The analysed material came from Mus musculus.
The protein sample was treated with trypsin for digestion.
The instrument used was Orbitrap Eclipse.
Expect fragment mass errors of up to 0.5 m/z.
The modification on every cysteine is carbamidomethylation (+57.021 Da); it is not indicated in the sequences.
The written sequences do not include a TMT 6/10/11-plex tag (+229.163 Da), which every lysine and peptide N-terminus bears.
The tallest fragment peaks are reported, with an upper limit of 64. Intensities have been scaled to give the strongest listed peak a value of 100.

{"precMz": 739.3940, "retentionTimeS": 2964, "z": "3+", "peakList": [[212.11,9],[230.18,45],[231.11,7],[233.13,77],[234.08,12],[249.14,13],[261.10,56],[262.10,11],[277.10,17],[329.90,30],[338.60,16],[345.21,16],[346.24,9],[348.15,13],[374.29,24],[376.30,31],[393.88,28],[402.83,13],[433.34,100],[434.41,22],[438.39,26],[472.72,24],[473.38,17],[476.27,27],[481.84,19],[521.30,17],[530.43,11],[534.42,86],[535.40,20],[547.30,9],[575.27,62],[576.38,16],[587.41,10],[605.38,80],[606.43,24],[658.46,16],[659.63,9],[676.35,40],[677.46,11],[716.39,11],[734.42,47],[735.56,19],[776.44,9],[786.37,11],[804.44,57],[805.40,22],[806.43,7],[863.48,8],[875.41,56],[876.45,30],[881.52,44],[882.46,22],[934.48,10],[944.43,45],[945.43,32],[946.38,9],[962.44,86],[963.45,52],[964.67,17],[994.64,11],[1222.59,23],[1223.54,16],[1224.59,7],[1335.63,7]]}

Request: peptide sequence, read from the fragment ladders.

The precursor sits at m/z 739.3940 with charge 3+, so the neutral mass is 2215.160 Da.

y ions in order from the C-terminus, measured from water plus a proton (19.018):
y1 376.30: +357.28 = K(+229.16)
y2 433.34: +57.04 = G
y3 534.42: +101.08 = T
y4 605.38: +70.96 = A
y5 734.42: +129.04 = E
y6 881.52: +147.10 = F
y7 994.64: +113.12 = L/I
Last y ion to whole peptide (MH+): 1221.53 = an open gap

b ions in order from the N-terminus, measured from a proton (1.007):
b1 345.21: +344.20 = D with the terminal +229.16
b2 476.27: +131.06 = M
b3 575.27: +99.00 = V
b4 676.35: +101.08 = T
b5 804.44: +128.09 = Q
b6 875.41: +70.97 = A
b7 962.44: +87.03 = S
b9 1222.59: +260.15 = possibly E + M, or F + L/I, or L/I + M(+15.99), or P + Y (order not shown)
b10 1335.63: +113.04 = L/I

Sequence with mass gaps: DMVTQAS[260.15 Da]LFEATGK. Read L as L or I.

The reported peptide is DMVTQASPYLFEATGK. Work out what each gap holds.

Gap 260.15 -> PY (260.116)
The whole peptide comes to 2215.160 Da, against 2215.160 measured.

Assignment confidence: 99%
Assignments:
433.34: y2
962.44: b7
534.42: y3
605.38: y4
575.27: b3
804.44: b5
875.41: b6
963.45: b7 iso1
734.42: y5
881.52: y6
676.35: b4
376.30: y1
876.45: b6 iso1
476.27: b2
438.39: b6++
606.43: y4 iso1
1222.59: b9
434.41: y2 iso1
882.46: y6 iso1
805.40: b5 iso1
535.40: y3 iso1
735.56: y5 iso1
521.30: b8-H2O++
1223.54: b9 iso1
345.21: b1
576.38: b3 iso1
402.83: b5++
994.64: y7
716.39: y5-H2O
677.46: b4 iso1
786.37: b5-H2O
530.43: b8++
934.48: a7
587.41: y4-H2O
547.30: a3
776.44: a5
863.48: y6-H2O
1335.63: b10